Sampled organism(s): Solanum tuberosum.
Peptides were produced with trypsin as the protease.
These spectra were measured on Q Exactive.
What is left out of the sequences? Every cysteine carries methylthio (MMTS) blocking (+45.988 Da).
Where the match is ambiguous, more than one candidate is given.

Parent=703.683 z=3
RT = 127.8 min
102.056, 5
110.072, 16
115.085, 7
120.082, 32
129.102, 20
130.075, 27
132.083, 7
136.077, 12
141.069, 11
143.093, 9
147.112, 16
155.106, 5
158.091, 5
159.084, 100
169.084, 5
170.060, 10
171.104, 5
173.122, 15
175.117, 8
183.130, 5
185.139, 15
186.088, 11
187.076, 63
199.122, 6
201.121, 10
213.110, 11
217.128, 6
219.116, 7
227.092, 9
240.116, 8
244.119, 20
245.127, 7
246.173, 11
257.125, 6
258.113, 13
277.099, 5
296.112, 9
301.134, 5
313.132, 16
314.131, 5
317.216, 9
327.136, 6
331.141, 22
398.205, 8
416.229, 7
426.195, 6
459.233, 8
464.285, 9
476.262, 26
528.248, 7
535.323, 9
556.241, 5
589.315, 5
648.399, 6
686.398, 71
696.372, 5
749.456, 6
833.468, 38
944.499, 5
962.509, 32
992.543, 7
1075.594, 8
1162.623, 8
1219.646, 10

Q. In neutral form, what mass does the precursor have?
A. Evaluating 3 × (m/z − 1.00728) gives 2108.027 Da.

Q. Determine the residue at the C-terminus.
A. Lysine, symbol K.

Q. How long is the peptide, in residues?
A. 19 residues.

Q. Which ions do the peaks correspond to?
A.
mz,ion
147.112,y1
317.216,y3
464.285,y4
535.323,y5
648.399,y6
749.456,y7
992.543,y9
696.372,y12 2+
258.113,b3
129.102,y1-H2O
102.056,immonium E
110.072,immonium H
120.082,immonium F
136.077,immonium Y

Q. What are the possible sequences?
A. DAANAFQHYVNETLAFAVK
Probability: 99%
Likely interfering peptide: WGSIEFPLPFGR (2+, m/z 703.37): y1 175.117, b3 331.141, y4 476.262, y6 686.398, y7 833.468, y8 962.509, y9 1075.594, y10 1162.623, y11 1219.646